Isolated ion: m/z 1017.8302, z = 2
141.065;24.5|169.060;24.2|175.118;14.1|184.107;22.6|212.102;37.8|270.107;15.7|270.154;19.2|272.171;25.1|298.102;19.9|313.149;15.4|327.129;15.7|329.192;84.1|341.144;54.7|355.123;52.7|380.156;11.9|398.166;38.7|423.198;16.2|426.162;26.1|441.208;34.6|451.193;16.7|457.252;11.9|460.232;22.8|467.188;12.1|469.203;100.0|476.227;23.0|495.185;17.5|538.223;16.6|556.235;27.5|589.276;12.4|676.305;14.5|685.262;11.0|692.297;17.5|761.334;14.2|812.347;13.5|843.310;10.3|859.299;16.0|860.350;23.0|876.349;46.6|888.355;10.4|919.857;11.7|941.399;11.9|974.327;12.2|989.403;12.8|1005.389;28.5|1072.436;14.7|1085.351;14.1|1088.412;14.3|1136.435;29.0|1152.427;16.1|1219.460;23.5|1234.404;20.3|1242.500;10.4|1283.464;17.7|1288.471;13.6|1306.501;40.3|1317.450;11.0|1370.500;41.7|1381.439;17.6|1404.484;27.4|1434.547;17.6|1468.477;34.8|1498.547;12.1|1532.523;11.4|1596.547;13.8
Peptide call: AS(ph)AEGASM(ox)MEDS(ph)SEM(ox)GPR, probability 60%; AS(ph)AEGASMM(ox)EDS(ph)SEM(ox)GPR, probability 35%
Annotated peaks under the best match:
b(2)-H3PO4	141.065
y(1)	175.118
b(3)-H3PO4	212.102
y(2)	272.171
y(3)	329.192
b(4)-H3PO4	341.144
b(5)-H3PO4	398.166
b(6)-H3PO4	469.203
y(4)	476.227
b(7)-H3PO4	556.235
y(6)	692.297
y(7)	859.299
y(8)-H3PO4	876.349
y(8)	974.327
y(9)-H3PO4	1005.389
y(9)-H2O	1085.351
y(10)-H3PO4	1136.435
y(10)	1234.404
y(11)-H3PO4	1283.464
y(11)-CH4SO	1317.450
y(12)-H3PO4	1370.500
y(11)	1381.439
y(12)-CH4SO	1404.484
y(12)	1468.477
y(14)-H3PO4	1498.547
y(14)-CH4SO	1532.523
y(14)	1596.547

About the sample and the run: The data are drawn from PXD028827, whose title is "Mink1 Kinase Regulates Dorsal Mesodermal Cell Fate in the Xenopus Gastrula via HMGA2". Source organism: Xenopus tropicalis. Uninjected control and mink1 CRISPR (crispant) embryos were collected at gastrula stages 10, 11.5 and 12 (stage 12 crispants split into phenotypic and normal-looking embryos) for proteomics to find mink1 targets, each sample analysed as an enriched fraction and its flow-through. Instrument: LTQ Orbitrap Elite.